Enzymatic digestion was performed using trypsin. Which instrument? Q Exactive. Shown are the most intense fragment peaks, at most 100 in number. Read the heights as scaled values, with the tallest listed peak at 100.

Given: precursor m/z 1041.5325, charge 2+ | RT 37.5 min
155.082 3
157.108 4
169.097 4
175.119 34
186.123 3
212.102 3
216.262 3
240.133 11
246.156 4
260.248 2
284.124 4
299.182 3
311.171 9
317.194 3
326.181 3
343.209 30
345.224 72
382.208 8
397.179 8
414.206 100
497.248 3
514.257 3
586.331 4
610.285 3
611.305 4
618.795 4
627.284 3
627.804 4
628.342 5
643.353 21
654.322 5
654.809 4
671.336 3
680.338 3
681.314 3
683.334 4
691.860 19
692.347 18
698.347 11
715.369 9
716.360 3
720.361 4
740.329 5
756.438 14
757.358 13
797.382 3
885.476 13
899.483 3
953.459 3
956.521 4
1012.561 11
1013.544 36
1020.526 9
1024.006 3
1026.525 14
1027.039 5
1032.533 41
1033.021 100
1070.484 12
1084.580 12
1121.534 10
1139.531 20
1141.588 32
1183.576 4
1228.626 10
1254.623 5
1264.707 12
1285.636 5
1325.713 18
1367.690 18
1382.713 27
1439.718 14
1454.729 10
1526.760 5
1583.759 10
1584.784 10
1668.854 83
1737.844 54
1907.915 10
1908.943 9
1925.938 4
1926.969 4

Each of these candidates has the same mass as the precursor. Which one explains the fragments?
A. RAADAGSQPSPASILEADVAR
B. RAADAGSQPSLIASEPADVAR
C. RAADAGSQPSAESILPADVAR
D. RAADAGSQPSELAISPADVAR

Answer: D, RAADAGSQPSELAISPADVAR.

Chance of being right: 99%
Peak assignments: y1-H2O 157.108; int PA 169.097; y1 175.119; y2 246.156; int PAD 284.124; b3 299.182; y3 345.224; b4-NH3 397.179; b4 414.206; y5-NH3 514.257; y6-NH3 611.305; b13-H2O++ 618.795; b13++ 627.804; y6 628.342; y7-NH3 698.347; y7 715.369; b8-NH3 740.329; b8 757.358; y9 899.483; y10 1012.561; precursor-H2O++ 1032.533; precursor-NH3++ 1033.021; b11 1070.484; b12 1183.576; b13 1254.623; y13 1325.713; b14 1367.690; b15 1454.729; y17 1668.854; b18 1737.844; b20 1907.915; y20-NH3 1908.943; y20 1925.938